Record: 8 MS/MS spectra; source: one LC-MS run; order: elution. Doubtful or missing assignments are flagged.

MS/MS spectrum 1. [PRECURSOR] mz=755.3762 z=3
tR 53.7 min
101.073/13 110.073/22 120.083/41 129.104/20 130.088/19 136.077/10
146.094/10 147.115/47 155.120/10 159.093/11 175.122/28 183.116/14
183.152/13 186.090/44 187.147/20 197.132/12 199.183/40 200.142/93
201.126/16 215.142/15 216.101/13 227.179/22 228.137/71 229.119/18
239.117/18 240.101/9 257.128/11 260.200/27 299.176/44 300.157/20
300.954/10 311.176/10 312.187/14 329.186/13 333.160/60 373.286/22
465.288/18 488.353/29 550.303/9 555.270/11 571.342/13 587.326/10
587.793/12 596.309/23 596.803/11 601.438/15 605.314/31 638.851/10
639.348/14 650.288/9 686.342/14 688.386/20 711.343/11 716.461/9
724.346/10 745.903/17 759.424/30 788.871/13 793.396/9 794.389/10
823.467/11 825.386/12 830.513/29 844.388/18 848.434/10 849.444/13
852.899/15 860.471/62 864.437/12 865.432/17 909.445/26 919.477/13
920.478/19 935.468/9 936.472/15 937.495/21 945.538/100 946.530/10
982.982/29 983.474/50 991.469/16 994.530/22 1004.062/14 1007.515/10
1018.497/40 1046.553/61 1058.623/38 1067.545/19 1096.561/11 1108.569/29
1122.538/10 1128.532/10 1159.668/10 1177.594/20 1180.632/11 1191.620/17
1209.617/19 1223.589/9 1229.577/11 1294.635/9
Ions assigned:
200.142 a2
228.137 b2
299.176 b3
120.083 Imm-F
1018.497 y17++
982.982 y16++
175.122 y1
909.445 y15++
110.073 Imm-H
844.388 y14-NH3++
991.469 y8
852.899 y14++
788.871 y13++
101.073 Imm-Q
555.270 y4
1229.577 y10
724.346 y12++
1128.532 y9
136.077 Imm-Y
ID: NLAFLQEAFTHSSYVNEHR picked at isotope +1 (confidence 0.85); else N[Deamidated]LAFLQEAFTHSSYVNEHR (confidence 0.05)
The extra dalton could be deamidation or an isotope peak.
Source protein: Ribonuclease 3 (rnc, A0A2R8A0L4)
Position in protein: 19-37
Protein's organism: Carnobacterium divergens
Precursor neutral mass: 2263.107 Da (M+1 peak)

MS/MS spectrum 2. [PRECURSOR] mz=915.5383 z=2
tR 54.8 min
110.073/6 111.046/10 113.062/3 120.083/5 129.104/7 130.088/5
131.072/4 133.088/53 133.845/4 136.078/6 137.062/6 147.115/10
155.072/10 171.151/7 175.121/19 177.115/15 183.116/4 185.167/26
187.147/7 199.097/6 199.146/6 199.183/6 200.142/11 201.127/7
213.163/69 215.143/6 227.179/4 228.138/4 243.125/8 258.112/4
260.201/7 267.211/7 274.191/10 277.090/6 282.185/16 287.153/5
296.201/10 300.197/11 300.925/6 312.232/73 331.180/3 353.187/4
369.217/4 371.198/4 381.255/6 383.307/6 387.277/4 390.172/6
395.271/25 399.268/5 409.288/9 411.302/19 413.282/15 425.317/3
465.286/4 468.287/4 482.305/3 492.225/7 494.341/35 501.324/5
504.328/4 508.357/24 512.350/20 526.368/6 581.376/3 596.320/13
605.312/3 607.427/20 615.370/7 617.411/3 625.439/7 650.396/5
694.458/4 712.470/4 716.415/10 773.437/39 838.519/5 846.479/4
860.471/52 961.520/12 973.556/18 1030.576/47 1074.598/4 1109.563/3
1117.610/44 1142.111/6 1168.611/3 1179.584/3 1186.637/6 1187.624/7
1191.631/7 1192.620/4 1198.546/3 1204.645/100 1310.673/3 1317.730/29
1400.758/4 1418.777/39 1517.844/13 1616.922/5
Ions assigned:
1204.645 y12
312.232 b3
213.163 b2
860.471 y8
1030.576 y10
1117.610 y11
773.437 y7
1418.777 y14
494.341 b5-H2O
1317.730 y13
185.167 a2
607.427 b6-H2O
512.350 b5
175.121 y1
411.302 b4
973.556 y9
282.185 internal-VVT-H2O
413.282 internal-IVVT
1517.844 y15
200.142 internal-NL-CO
300.197 internal-VVT
274.191 y2
716.415 y6
1187.624 y12-NH3
201.127 internal-VT
625.439 b6
187.147 internal-TI-CO
171.151 internal-VV-CO
615.370 y5
1186.637 y12-H2O
383.307 a4
199.146 internal-VV
215.143 internal-TI
1616.922 y16
501.324 y4
838.519 b9-H2O
228.138 internal-NL
694.458 b7-H2O
387.277 y3
712.470 b7
1400.758 y14-H2O
183.116 internal-VT-H2O
ID: VIVVTISSGLSGTNNLVR picked at isotope +1 (confidence 0.99)
Precursor neutral mass: 1829.062 Da (M+1 peak)

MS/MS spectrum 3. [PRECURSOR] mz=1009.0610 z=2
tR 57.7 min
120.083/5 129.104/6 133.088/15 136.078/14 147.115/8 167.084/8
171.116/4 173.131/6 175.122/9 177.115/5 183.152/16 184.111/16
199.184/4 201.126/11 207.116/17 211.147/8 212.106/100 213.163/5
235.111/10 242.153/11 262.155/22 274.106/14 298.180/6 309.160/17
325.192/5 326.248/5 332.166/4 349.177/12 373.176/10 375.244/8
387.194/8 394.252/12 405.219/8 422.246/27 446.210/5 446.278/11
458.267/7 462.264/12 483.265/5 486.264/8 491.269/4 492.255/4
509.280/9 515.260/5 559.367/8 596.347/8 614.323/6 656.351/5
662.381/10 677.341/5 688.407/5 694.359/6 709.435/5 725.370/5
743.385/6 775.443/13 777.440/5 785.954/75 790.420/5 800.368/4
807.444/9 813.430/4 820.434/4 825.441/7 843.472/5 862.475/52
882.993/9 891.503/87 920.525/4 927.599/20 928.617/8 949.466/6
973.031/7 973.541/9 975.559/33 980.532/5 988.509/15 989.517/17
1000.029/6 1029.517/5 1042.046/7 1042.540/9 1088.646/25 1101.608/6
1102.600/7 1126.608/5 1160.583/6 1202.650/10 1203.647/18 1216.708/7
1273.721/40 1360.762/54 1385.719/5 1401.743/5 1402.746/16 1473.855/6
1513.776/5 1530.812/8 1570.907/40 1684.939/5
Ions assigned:
212.106 internal-PN
891.503 y17++
785.954 y15++
1360.762 y13
862.475 y8
1273.721 y12
1570.907 y15
975.559 y9
422.246 internal-PNPI
1088.646 y10
262.155 y2
207.116 a2
309.160 internal-PNP
184.111 internal-PN-CO
183.152 internal-PI-CO
136.078 Imm-Y
775.443 y7
242.153 internal-QL
446.278 y4
201.126 internal-IS
235.111 b2
882.993 y17-NH3++
175.122 y1
509.280 internal-PNPIS
973.541 y18++ iso1
596.347 internal-PISGQL
559.367 y5
375.244 y3
211.147 internal-PI
1216.708 y11
973.031 y18++
298.180 internal-PIS
1473.855 y14
743.385 b7
173.131 internal-IS-CO
777.440 y15-NH3++
325.192 internal-NPI
483.265 internal-PISGQ
688.407 y6
446.210 b4
725.370 b7-H2O
1684.939 y16
656.351 b6
332.166 b3
ID: AYPNPISGQLISSELAISR picked at isotope +1 (confidence 0.99)
Source protein: Bifunctional ligase/repressor BirA (birA, A0AAW8R8J2)
Position in protein: 15-33
Protein's organism: Carnobacterium divergens
Precursor neutral mass: 2016.107 Da (M+1 peak)

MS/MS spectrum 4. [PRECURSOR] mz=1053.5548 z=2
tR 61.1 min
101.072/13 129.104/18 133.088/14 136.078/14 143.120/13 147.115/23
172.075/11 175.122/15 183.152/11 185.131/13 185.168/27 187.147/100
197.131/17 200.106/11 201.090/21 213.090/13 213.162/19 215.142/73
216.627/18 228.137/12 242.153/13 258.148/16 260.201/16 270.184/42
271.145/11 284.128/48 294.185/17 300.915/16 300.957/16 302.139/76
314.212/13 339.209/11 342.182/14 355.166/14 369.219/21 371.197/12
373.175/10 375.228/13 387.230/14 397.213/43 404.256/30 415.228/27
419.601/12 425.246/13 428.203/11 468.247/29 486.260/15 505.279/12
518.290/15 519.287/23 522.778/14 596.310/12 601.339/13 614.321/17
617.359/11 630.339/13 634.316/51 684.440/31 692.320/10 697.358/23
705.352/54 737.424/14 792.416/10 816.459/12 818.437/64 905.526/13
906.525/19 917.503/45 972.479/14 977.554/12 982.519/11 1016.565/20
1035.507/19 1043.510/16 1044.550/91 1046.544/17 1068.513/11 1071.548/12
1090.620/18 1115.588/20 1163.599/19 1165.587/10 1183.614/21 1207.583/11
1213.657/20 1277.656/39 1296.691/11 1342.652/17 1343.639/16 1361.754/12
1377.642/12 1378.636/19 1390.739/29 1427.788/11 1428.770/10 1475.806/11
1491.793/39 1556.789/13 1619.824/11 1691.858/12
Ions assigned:
187.147 internal-TI-CO
1044.550 parent-NH3++
302.139 b3
215.142 internal-TI
818.437 y8
705.352 y7
634.316 y6
284.128 b3-H2O
917.503 y9
397.213 b4-H2O
1277.656 y12
1491.793 y14
404.256 y4
1390.739 y13
468.247 b5-H2O
185.168 internal-VL-CO
415.228 b4
697.358 b7-H2O
147.115 y1
519.287 y5
201.090 b2
1016.565 y10
1213.657 y12-CH4SO
213.162 internal-VL
1163.599 y11
129.104 y1-H2O
614.321 b6
197.131 internal-TI-H2O
258.148 internal-SGL
260.201 y2
486.260 b5
387.230 y4-NH3
185.131 internal-IA
101.072 Imm-Q
596.310 b6-H2O
228.137 internal-LN
1427.788 y14-CH4SO
200.106 internal-AQ
373.175 internal-DSGL
ID: AETIAQTLNM[Oxidation]VVLADDSGLK picked at isotope +1 (confidence 0.99)
Source protein: Multifunctional fusion protein (rph, A0AAW8RBB3)
Position in protein: 306-325
Protein's organism: Carnobacterium divergens
Precursor neutral mass: 2105.095 Da (M+1 peak)

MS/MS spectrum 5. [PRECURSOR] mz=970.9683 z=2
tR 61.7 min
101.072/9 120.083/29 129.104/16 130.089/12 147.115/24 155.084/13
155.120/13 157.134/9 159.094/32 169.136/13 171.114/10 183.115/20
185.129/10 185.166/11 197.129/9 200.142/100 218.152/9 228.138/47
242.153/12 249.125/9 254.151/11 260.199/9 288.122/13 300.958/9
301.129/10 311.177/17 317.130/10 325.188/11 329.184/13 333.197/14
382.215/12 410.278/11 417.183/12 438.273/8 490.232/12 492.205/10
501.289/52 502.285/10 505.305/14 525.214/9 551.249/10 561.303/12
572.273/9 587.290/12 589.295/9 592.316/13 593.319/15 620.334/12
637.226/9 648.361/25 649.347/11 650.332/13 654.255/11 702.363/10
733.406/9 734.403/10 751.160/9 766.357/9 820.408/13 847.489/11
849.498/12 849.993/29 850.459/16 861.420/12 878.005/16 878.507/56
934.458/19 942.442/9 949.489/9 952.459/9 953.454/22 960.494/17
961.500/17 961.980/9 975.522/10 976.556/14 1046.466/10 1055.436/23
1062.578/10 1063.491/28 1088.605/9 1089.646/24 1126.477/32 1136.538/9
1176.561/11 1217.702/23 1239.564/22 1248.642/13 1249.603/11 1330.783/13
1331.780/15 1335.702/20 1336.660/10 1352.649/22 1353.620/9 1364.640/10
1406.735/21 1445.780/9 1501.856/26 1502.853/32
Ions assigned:
200.142 a2
228.138 b2
1126.477 y10
120.083 Imm-F
1055.436 y9
1239.564 y11
1352.649 y12
242.153 internal-LAG
490.232 b4
492.205 y4
572.273 b5-NH3
961.980 parent-H2O++
589.295 b5
101.072 a1
ID: QVDFVLLAGDIYDSDDR (confidence 0.45); else VQDFVLLAGDIYDSDDR (confidence 0.05); else other (confidence 0.50)
The order of two neighbouring residues is in doubt.
Precursor neutral mass: 1939.922 Da

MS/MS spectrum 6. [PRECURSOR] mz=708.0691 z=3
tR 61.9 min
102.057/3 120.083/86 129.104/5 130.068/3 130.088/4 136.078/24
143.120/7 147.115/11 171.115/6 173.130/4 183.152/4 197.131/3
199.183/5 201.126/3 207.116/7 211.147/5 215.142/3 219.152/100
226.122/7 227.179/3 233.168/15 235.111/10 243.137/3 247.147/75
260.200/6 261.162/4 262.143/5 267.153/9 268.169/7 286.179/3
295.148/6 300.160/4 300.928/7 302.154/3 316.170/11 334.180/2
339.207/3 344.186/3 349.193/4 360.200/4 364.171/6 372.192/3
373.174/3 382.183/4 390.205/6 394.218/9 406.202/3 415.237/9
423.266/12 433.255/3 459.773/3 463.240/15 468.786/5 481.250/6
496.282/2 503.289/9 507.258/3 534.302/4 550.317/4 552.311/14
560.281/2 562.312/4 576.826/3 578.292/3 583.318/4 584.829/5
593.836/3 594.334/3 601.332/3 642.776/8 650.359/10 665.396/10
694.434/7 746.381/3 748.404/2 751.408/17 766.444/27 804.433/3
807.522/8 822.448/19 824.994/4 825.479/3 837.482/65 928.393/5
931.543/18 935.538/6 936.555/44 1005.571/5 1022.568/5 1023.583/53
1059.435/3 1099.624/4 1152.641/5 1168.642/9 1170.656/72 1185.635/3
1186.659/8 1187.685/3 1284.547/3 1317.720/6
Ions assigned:
120.083 Imm-F
936.555 b8
136.078 Imm-Y
822.448 y7
751.408 y6
147.115 y1
650.359 y5
503.289 y4
1168.642 b10-H2O
807.522 b7
1186.659 b10
268.169 internal-LAT-H2O
694.434 b6
935.538 y8
390.205 y3
584.829 b10-H2O++
1022.568 y9
468.786 b8++
129.104 y1-H2O
199.183 a2
262.143 y2
1099.624 b9
130.088 y1-NH3
550.317 b9++
373.174 y3-NH3
804.433 y7-H2O
372.192 y3-H2O
339.207 b6-NH3++
227.179 b2
102.057 Imm-E
1185.635 y10
594.334 b10++ iso1
593.836 b10++
406.202 internal-IEY
286.179 internal-LAT
ID: LLDRPVIEYSLATFLQDK picked at isotope +1 (confidence 0.99)
Source protein: 2-C-methyl-D-erythritol 4-phosphate cytidylyltransferase (ispD, A0A7Z8CZU1)
Position in protein: 27-44
Protein's organism: Carnobacterium divergens
Precursor neutral mass: 2121.185 Da (M+1 peak)

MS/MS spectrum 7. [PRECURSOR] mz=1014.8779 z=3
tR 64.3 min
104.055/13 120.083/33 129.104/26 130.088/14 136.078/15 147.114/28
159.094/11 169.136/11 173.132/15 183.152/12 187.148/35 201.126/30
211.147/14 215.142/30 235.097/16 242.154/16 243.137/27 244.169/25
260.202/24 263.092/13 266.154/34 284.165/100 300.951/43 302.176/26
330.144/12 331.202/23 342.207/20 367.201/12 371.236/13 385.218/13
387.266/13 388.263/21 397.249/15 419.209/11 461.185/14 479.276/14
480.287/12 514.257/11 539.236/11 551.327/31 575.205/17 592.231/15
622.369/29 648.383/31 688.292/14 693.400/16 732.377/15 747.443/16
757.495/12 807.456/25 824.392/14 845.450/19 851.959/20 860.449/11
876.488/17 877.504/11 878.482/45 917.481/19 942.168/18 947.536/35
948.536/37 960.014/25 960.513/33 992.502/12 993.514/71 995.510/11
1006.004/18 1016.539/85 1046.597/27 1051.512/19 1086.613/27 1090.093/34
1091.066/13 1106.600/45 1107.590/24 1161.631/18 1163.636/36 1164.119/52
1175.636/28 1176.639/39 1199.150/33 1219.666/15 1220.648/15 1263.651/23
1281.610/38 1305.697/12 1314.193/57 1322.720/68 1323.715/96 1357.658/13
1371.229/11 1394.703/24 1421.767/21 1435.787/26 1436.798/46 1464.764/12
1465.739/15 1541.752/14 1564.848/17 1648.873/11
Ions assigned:
284.165 b3-H2O
1323.715 b12 iso1
1016.539 y19++
993.514 y9
1322.720 b12
1314.193 y24++
1106.600 y10
878.482 y8
1176.639 b11-H2O
1163.636 y21++
1090.093 y20++
960.513 y18++ iso1
120.083 Imm-F
1199.150 y22++
551.327 y4
201.126 b2
622.369 y5
147.114 y1
129.104 y1-H2O
302.176 b3
960.014 y18++
807.456 y7
260.202 y2
1263.651 y23++
388.263 y3
342.207 internal-LID
851.959 y16-NH3++
845.450 b8-H2O
693.400 y6
732.377 y13++
136.078 Imm-Y
1219.666 y11
397.249 b4-H2O
173.132 a2
130.088 y1-NH3
371.236 y3-NH3
992.502 b9-H2O
1464.764 y27++
1305.697 b12-NH3
1648.873 y15
860.449 y16++
ID: LSTITEAFFIAQAGKDELIDANAAYQLK picked at isotope +1 (confidence 0.99)
Precursor neutral mass: 3041.612 Da (M+1 peak)

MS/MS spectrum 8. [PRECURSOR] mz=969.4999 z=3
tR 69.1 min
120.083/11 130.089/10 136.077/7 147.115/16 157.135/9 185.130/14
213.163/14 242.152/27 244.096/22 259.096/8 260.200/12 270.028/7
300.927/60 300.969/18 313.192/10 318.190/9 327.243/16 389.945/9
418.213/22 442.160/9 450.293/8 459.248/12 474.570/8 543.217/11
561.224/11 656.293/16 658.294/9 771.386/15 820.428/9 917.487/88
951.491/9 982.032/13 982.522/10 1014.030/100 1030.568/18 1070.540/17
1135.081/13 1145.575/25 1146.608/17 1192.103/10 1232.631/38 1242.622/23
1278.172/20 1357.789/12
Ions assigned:
917.487 y8
1232.631 y11
244.096 b2
1030.568 y9
147.115 y1
656.293 b6-H2O
260.200 y2
459.248 y8++
561.224 b5
543.217 b5-H2O
130.089 y1-NH3
658.294 internal-PTGEC[Carbamidomethyl]L
820.428 y7
442.160 b4-H2O
ID: NESETIQTAIEELTLSDLPTGEC[Carbamidomethyl]LIK picked at isotope +2 (confidence 0.90)
Source protein: Oxidoreductase (CKN69_06780, A0A7Z8CYF0)
Position in protein: 18-43
Protein's organism: Carnobacterium divergens
Precursor neutral mass: 2905.478 Da (M+2 peak)

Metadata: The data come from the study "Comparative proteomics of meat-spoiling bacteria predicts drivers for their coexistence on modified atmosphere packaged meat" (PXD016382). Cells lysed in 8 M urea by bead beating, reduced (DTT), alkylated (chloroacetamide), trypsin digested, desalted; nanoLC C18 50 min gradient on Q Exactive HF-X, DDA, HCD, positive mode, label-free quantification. The sample: material: bacterial cells; medium: meat simulation medium; time: exponential growth phase. The peptides come from proteins digested with trypsin. Instrument: Q Exactive HF-X; fragmentation: HCD.